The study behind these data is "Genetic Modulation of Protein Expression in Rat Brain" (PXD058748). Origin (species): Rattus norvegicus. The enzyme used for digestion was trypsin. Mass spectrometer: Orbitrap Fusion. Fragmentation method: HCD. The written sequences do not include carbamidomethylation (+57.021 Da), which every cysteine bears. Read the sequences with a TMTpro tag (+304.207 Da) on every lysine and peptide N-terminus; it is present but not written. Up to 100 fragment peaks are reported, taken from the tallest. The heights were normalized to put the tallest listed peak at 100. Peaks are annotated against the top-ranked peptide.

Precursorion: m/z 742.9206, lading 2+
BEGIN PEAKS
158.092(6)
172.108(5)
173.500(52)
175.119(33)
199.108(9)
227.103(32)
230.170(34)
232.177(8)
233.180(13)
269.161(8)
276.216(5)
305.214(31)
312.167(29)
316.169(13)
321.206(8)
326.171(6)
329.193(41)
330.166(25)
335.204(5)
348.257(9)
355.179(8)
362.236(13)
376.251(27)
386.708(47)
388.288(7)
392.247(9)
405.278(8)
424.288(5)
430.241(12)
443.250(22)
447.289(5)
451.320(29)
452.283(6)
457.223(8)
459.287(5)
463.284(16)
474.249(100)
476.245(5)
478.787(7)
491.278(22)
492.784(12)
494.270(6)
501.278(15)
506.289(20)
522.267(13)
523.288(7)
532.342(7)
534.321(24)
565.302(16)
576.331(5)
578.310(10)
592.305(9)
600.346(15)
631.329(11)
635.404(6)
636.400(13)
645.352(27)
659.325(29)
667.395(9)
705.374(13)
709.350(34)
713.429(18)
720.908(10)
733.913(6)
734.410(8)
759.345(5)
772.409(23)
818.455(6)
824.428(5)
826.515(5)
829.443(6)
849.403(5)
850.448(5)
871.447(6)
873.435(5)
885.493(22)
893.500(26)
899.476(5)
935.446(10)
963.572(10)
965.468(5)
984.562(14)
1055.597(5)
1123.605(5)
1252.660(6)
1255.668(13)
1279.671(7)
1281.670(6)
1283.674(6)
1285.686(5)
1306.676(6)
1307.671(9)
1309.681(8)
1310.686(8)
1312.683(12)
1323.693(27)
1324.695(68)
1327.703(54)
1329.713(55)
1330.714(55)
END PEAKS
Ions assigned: 175.119 -> y1 +R, 329.193 -> y3 +PG, 430.241 -> y4 +T, 501.278 -> y5 +A, 600.346 -> y6 +V, 713.429 -> y7 +L, 826.515 -> y8 +L, 963.572 -> y9 +H, 1123.605 -> y10 +C, 362.236 -> b1 +G, 522.267 -> b2 +C, 659.325 -> b3 +H, 772.409 -> b4 +L, 885.493 -> b5 +L, 443.250 -> b5++, 984.562 -> b6 +V, 492.784 -> b6++, 1055.597 -> b7 +A, 158.092 -> y1-NH3, 312.167 -> y3-NH3, 494.270 -> a2, 631.329 -> a3, 733.913 -> prec-H2O++, 734.410 -> prec-NH3++, 305.214 -> tag ion
Rank 1: GCHLLVATPGR (99%)